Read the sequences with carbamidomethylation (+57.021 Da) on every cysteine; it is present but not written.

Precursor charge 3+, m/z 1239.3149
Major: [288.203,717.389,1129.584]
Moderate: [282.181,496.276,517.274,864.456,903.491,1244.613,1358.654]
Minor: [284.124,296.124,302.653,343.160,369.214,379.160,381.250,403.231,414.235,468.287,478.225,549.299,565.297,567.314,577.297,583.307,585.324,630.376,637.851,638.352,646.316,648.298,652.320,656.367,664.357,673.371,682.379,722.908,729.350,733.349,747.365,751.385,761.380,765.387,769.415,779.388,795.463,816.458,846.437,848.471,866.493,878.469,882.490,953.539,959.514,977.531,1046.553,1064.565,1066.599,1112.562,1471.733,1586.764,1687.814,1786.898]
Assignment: VVSQYSSILSPIAVDSVLAVTDLNDPESVSLNDIR [99%]
Modifications: none | Elemental formula: C162H267N41O58 | Theoretical neutral mass: 3714.9204 Da | Intensity explained: 73% | Protein match: T-complex protein 1 subunit delta (EmuJ_000909400, A0A068YGI4) | Residues: 163-197 | Taxon: Echinococcus multilocularis | Order not shown by the fragments: V1-Q4, S6-L9, P11-A19, P26-E27, S30-L31, I34-R35
Assigned peaks: 282.181 [internal PIA]; 288.203 [y2]; 343.160 [internal DLN]; 369.214 [internal SPIA]; 379.160 [internal SQY]; 381.250 [internal PIAV]; 403.231 [y3]; 414.235 [b4]; 496.276 [internal PIAVD]; 517.274 [y4]; 565.297 [y10^2+]; 577.297 [b5]; 583.307 [internal PIAVDS]; 646.316 [b6-18]; 717.389 [y6]; 733.349 [b7-18]; 816.458 [y7]; 846.437 [b8-18]; 903.491 [y8]; 959.514 [b9-18]; 977.531 [b9]; 1046.553 [b10-18]; 1064.565 [b10]; 1112.562 [y10-17]; 1129.584 [y10]; 1244.613 [y11]; 1358.654 [y12]; 1471.733 [y13]; 1586.764 [y14]; 1687.814 [y15]; 1786.898 [y16]

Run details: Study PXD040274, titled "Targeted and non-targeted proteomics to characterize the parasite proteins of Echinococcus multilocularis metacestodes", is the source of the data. Sample species: Echinococcus multilocularis. Sample details: material: metacestode vesicle tissue; method: nanoLC C18, Q Exactive, data-dependent label-free. The proteins were cleaved with trypsin. Note that fragmentation was by HCD.